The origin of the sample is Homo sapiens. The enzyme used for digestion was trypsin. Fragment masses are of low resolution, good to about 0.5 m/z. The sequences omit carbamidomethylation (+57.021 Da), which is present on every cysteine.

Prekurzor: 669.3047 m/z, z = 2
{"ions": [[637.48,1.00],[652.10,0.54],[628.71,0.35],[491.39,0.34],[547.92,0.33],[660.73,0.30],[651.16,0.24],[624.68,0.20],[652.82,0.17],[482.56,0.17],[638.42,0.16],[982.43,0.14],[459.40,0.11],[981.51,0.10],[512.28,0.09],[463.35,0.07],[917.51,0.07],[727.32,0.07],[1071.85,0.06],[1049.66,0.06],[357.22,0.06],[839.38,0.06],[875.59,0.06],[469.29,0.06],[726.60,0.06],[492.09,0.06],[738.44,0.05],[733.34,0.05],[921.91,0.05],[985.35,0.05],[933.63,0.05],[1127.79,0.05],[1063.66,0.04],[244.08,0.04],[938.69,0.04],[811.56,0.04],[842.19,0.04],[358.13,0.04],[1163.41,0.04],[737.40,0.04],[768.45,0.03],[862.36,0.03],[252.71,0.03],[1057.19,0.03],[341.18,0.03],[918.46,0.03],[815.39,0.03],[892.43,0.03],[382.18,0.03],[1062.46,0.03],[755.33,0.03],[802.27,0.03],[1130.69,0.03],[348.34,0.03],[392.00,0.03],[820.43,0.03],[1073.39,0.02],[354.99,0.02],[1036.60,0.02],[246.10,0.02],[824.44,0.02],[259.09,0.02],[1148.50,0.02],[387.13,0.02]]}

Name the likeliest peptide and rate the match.
NELPM(+15.99)HHNSSR - high, 95%

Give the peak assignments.
357.22	b3
463.35	y4
482.56	y8-H2O^2+
491.39	y8^2+
547.92	y9^2+
660.73	prec-H2O^2+
737.40	y6
738.44	b6
875.59	b7
981.51	y8

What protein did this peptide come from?
Centromere protein C (CENPC, Q03188), residues 548 to 558.

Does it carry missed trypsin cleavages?
No.

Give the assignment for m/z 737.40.
The ion at m/z 737.40 is y6, corresponding to the last 6 residues (HHNSSR), charge 1+.

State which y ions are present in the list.
y4, y6, y8 and y9.